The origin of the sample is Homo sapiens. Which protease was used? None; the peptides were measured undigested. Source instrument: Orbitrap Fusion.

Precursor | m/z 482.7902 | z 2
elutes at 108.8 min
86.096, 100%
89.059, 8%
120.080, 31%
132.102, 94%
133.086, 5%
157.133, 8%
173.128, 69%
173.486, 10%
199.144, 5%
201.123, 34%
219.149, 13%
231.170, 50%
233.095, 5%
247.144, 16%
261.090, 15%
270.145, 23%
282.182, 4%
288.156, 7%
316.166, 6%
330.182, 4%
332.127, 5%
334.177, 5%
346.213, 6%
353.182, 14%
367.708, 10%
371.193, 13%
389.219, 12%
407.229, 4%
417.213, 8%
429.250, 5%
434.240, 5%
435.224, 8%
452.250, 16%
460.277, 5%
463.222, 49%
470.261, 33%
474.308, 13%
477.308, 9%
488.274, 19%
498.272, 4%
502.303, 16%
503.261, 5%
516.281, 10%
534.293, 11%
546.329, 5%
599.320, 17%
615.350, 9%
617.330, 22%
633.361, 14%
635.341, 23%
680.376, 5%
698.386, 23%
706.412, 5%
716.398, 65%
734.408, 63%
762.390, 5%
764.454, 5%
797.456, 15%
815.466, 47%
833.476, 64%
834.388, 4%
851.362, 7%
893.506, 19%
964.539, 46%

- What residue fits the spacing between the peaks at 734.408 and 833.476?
  For a gap of 99.068, the match is valine (V), with residue mass 99.068.

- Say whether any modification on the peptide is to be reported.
  Modifications to report: none.

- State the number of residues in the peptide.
  It has 9 residues.

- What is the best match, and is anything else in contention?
  SLSTVFVVL, probability 0.99

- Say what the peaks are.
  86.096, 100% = L/I immonium
89.059, 8% = unknown
120.080, 31% = F immonium
132.102, 94% = y1
133.086, 5% = unknown
157.133, 8% = unknown
173.128, 69% = a2
173.486, 10% = unknown
199.144, 5% = internal VV
201.123, 34% = b2
219.149, 13% = internal VF-CO
231.170, 50% = y2
233.095, 5% = unknown
247.144, 16% = internal VF
261.090, 15% = unknown
270.145, 23% = b3-H2O
282.182, 4% = unknown
288.156, 7% = b3
316.166, 6% = unknown
330.182, 4% = unknown
332.127, 5% = unknown
334.177, 5% = unknown
346.213, 6% = internal VFV
353.182, 14% = unknown
367.708, 10% = unknown
371.193, 13% = b4-H2O
389.219, 12% = unknown
407.229, 4% = unknown
417.213, 8% = unknown
429.250, 5% = unknown
434.240, 5% = unknown
435.224, 8% = internal STVF
452.250, 16% = unknown
460.277, 5% = a5
463.222, 49% = unknown
470.261, 33% = b5-H2O
474.308, 13% = unknown
477.308, 9% = y4
488.274, 19% = b5
498.272, 4% = unknown
502.303, 16% = unknown
503.261, 5% = unknown
516.281, 10% = unknown
534.293, 11% = unknown
546.329, 5% = unknown
599.320, 17% = unknown
615.350, 9% = unknown
617.330, 22% = b6-H2O
633.361, 14% = unknown
635.341, 23% = b6
680.376, 5% = unknown
698.386, 23% = unknown
706.412, 5% = a7
716.398, 65% = b7-H2O
734.408, 63% = b7
762.390, 5% = unknown
764.454, 5% = y7
797.456, 15% = unknown
815.466, 47% = b8-H2O
833.476, 64% = b8
834.388, 4% = unknown
851.362, 7% = unknown
893.506, 19% = unknown
964.539, 46% = unknown